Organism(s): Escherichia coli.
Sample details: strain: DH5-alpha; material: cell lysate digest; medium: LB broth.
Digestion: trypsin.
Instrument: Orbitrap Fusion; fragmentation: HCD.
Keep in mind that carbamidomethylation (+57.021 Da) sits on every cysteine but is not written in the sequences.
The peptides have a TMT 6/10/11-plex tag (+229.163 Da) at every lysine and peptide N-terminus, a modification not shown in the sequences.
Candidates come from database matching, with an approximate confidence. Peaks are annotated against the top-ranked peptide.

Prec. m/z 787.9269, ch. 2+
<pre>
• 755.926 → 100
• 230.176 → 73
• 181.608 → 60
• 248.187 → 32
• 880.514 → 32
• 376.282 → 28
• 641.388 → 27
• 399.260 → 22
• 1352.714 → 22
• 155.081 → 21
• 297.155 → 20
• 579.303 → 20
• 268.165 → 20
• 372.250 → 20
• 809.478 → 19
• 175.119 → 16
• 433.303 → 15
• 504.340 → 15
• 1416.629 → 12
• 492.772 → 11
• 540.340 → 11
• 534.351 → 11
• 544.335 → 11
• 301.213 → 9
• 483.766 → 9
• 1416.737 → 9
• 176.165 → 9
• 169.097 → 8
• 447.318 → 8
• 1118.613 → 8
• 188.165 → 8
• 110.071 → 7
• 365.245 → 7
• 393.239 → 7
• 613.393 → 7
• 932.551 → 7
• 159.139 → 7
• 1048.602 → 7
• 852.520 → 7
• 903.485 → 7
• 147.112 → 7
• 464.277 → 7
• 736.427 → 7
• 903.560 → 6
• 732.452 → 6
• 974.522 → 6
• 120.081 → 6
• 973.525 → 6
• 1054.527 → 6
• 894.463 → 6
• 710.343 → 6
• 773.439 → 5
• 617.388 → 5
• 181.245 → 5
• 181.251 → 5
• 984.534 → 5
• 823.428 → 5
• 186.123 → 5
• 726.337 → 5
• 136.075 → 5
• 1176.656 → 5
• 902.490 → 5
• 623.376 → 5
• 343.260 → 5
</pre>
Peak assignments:
376.28	y1
447.32	y2
534.35	y3
393.24	b1
464.28	b2
579.30	b3
710.34	b4
823.43	b5
894.46	b6
617.39	y4-CH4SO
932.55	y7-CH4SO
1118.61	y9-CH4SO
365.25	a1
755.93	p-CH4SO 2+
136.08	imm(Y)
Top candidate: YADMLAM[Oxidation]SAK
Assignment confidence: 85%
Alternative assignments: YADM[Oxidation]LAMSAK [5%]
Modified residues: oxidation on M7
Monoisotopic mass: 1573.8250 Da
Mass error: +9.1 ppm
Explained intensity: 26%
Protein's organism: Escherichia coli
Observed mass: 1573.839 Da
Order taken from the database: none